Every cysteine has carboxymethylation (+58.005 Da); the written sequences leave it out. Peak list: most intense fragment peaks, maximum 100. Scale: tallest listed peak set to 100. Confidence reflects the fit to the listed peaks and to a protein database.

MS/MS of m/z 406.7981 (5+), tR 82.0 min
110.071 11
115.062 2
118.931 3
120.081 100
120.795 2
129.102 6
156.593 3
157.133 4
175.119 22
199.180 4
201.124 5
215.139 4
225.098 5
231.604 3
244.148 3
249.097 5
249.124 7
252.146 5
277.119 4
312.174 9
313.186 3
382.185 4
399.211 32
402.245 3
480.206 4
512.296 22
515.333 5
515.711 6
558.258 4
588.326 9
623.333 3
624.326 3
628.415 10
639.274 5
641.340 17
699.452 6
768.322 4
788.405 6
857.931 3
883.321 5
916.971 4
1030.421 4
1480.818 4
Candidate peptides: {"VFDEHKEEDLFELSHR": "fairly confident, 90%"}
Mods: none
Theoretical neutral mass: 2028.9541 Da
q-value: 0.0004
Protein: Protein diaphanous homolog 3 (DIAPH3, Q9NSV4)
Taxon: Homo sapiens
Assignments: {"175.119": "y1 +R", "312.174": "y2 +H", "156.593": "y2++", "399.211": "y3 +S", "512.296": "y4 +L", "641.340": "y5 +E", "788.405": "y6 +F", "382.185": "y3-NH3", "623.333": "y5-H2O", "201.124": "internal LS", "225.098": "internal SH", "249.124": "internal FE-CO", "277.119": "internal FE", "110.071": "imm. H", "120.081": "imm. F"}

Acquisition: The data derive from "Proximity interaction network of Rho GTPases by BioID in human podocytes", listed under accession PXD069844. Source species: Homo sapiens. Recorded for this sample: material: immortalized podocytes, streptavidin pulldown. Protein cleavage by trypsin. MS used: Orbitrap Fusion.